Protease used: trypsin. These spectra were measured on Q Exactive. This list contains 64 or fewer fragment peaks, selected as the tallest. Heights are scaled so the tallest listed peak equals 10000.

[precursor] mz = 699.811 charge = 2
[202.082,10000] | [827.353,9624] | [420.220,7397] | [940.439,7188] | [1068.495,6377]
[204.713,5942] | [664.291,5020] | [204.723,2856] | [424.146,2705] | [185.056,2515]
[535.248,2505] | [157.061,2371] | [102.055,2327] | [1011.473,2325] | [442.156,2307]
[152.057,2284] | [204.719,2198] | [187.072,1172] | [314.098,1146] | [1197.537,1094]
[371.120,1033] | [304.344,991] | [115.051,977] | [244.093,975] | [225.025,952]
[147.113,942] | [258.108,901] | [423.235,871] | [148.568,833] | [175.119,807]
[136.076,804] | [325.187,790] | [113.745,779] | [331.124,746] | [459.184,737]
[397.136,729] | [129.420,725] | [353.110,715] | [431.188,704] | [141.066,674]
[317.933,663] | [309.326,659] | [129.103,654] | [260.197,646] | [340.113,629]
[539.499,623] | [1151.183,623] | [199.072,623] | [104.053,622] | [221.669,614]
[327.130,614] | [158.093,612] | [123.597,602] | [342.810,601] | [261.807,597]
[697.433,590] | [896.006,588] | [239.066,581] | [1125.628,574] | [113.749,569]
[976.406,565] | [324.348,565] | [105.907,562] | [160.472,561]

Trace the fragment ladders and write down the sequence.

Precursor: m/z 699.811; charge: 2+; neutral mass: 1397.607 Da.

The y ions, taken from the C-terminus, build up from water plus a proton (19.018):
y1 175.119: +156.101 = R
y ion 420.220: +245.101 = a gap that fits M + N (order open)
y ion 535.248: +115.028 = D
y ion 664.291: +129.043 = E
y ion 827.353: +163.062 = Y
y ion 940.439: +113.086 = L/I
y ion 1011.473: +71.034 = A
y ion 1068.495: +57.022 = G
y ion 1197.537: +129.042 = E
Last y ion to MH+: 201.08 = a gap that fits N + S (order open)

Series: b; read from: N-terminus; start: a proton (1.007):
b2 202.082: +201.075 = a gap that fits N + S (order open)
b3 331.124: +129.042 = E
b ion 459.184: +128.060 = a gap that fits Q, or A + G (order open)

Partial sequence: (201.075 Da)EGALYED(245.101 Da)R. Any L could be I.

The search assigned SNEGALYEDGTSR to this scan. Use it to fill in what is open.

The gap of 201.075 is SN, calculated 201.075.
The gap of 245.101 is GTS, calculated 245.101.
Total: 1397.606 Da calculated, 1397.607 Da from the precursor.

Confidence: firm, 99%
Ions assigned:
175.119	y1
420.220	y4
535.248	y5
664.291	y6
827.353	y7
940.439	y8
1011.473	y9
1068.495	y10
1197.537	y11
202.082	b2
331.124	b3
459.184	b5
158.093	y1-NH3
185.056	b2-NH3
314.098	b3-NH3
371.120	b4-NH3
442.156	b5-NH3
431.188	a5
187.072	int(EG)
244.093	int(NE)
258.108	int(EGA)
102.055	imm(E)
136.076	imm(Y)